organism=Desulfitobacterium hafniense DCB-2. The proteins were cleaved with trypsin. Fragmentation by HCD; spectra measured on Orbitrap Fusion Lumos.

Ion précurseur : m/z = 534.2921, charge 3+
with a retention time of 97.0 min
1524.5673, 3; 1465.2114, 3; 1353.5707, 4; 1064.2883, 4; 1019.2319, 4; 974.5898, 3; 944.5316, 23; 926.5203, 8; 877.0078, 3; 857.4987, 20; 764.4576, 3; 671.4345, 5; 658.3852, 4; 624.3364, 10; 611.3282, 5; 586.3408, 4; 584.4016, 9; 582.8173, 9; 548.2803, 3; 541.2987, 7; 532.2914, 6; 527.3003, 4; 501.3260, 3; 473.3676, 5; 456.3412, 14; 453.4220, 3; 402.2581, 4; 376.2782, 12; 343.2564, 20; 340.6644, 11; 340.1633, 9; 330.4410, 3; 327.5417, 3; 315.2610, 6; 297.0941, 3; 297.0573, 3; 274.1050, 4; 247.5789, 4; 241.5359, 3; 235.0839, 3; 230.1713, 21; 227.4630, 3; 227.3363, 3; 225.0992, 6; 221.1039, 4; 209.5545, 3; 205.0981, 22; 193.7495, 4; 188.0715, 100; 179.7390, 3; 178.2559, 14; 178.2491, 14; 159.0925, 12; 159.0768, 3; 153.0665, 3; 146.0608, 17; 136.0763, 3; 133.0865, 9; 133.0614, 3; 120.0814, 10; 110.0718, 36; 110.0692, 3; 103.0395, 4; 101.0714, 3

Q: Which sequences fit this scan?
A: (tmt)-ILQSADSHTTIW 99%

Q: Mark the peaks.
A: 205.10: y1; 343.26: b1; 456.34: b2; 584.40: b3; 671.43: b4; 857.50: b6; 944.53: b7; 541.30: b8 2+; 926.52: b7-H2O; 532.29: b8-H2O 2+; 582.82: b9-H2O 2+; 315.26: a1; 274.11: internal SAD; 340.16: internal HTT; 101.07: imm. Q; 110.07: imm. H; 159.09: imm. W; 230.17: intact tag